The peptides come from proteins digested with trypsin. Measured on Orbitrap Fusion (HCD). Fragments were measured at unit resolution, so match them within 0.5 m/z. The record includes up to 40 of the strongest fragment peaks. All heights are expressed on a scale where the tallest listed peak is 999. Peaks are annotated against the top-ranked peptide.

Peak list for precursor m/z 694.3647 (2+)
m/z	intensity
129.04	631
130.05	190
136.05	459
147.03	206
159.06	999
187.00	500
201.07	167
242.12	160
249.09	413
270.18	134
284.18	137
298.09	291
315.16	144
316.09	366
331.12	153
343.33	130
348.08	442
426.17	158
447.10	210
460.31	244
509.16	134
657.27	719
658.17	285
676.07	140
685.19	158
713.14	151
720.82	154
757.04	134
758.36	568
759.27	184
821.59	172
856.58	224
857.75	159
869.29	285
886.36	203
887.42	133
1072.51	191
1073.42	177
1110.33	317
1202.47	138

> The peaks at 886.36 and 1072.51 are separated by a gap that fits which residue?
The two peaks differ by 186.15; this matches tryptophan (W), residue mass 186.08.

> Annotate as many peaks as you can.
y1 +K 147.03, y3 +SN 348.08, y4 +V 447.10, y6 +PL 657.27, y7 +T 758.36, y8 +Q 886.36, y9 +W 1072.51, b2 +SV 187.00, b3 +E 316.09, y1-H2O 129.04, y3-NH3 331.12, y8-NH3 869.29, b3-H2O 298.09, b6-H2O 713.14, precursor-H2O^2+ 685.19, y6 isotope 658.17, y7 isotope 759.27, y8 isotope 887.42

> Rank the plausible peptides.
SVEWQTPLVSNK
Estimated confidence: confident, 99%